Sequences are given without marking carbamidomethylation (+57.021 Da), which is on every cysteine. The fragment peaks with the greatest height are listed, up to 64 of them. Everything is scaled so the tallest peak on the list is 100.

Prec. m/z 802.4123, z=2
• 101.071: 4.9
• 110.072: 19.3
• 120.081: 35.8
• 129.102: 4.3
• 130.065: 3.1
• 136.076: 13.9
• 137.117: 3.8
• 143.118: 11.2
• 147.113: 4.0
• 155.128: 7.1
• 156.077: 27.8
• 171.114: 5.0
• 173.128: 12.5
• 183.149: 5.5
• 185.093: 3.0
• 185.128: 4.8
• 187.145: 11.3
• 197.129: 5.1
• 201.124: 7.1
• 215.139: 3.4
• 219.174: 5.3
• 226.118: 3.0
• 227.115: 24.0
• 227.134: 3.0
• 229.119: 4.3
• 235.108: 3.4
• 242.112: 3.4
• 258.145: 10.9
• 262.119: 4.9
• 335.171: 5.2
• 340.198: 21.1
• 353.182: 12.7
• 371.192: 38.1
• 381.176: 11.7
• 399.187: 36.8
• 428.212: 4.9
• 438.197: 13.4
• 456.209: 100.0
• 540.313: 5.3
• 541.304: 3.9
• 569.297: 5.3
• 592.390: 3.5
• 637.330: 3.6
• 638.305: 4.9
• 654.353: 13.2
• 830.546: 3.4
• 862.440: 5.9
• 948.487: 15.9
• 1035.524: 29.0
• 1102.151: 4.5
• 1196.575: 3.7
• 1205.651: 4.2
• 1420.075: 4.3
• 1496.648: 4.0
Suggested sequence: (-17.03)-QSSLGLSFFNSILAH (0.99)
Mass error: +3.6 ppm | Intensity explained: 78% | Cleavages seen: 9 of 14 | From protein: VPS35 endosomal protein-sorting factor-like (VPS35L, Q7Z3J2) | Protein's organism: Homo sapiens | Stretches of unproven order: Q1-L4, S11-I12
Peak annotations:
• 101.071: 4.9 "imm. Q"
• 110.072: 19.3 "imm. H"
• 120.081: 35.8 "imm. F"
• 129.102: 4.3 "?"
• 130.065: 3.1 "?"
• 136.076: 13.9 "?"
• 137.117: 3.8 "?"
• 143.118: 11.2 "int(LG-CO)"
• 147.113: 4.0 "?"
• 155.128: 7.1 "?"
• 156.077: 27.8 "y1"
• 171.114: 5.0 "int(LG)"
• 173.128: 12.5 "int(SL-CO)"
• 183.149: 5.5 "?"
• 185.093: 3.0 "?"
• 185.128: 4.8 "int(LA)"
• 187.145: 11.3 "?"
• 197.129: 5.1 "?"
• 201.124: 7.1 "int(SL)"
• 215.139: 3.4 "?"
• 219.174: 5.3 "?"
• 226.118: 3.0 "?"
• 227.115: 24.0 "y2"
• 227.134: 3.0 "?"
• 229.119: 4.3 "?"
• 235.108: 3.4 "int(SF)"
• 242.112: 3.4 "?"
• 258.145: 10.9 "int(SLG)"
• 262.119: 4.9 "int(FN)"
• 335.171: 5.2 "?"
• 340.198: 21.1 "y3"
• 353.182: 12.7 "?"
• 371.192: 38.1 "a4"
• 381.176: 11.7 "b4-H2O"
• 399.187: 36.8 "b4"
• 428.212: 4.9 "a5"
• 438.197: 13.4 "b5-H2O"
• 456.209: 100.0 "b5"
• 540.313: 5.3 "y5"
• 541.304: 3.9 "?"
• 569.297: 5.3 "b6"
• 592.390: 3.5 "?"
• 637.330: 3.6 "y6-NH3"
• 638.305: 4.9 "b7-H2O"
• 654.353: 13.2 "y6"
• 830.546: 3.4 "?"
• 862.440: 5.9 "?"
• 948.487: 15.9 "y8"
• 1035.524: 29.0 "y9"
• 1102.151: 4.5 "?"
• 1196.575: 3.7 "?"
• 1205.651: 4.2 "y11"
• 1420.075: 4.3 "?"
• 1496.648: 4.0 "?"

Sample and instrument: Sampled organism(s): Homo sapiens. Recorded for this sample: material: formalin-fixed paraffin-embedded tumor tissue; clinical group: diffuse large B-cell lymphoma; mixed: patient tumor and super-SILAC cell line standard; extract: tryptic peptides, strong anion exchange fractionation. Fragmentation mode: HCD.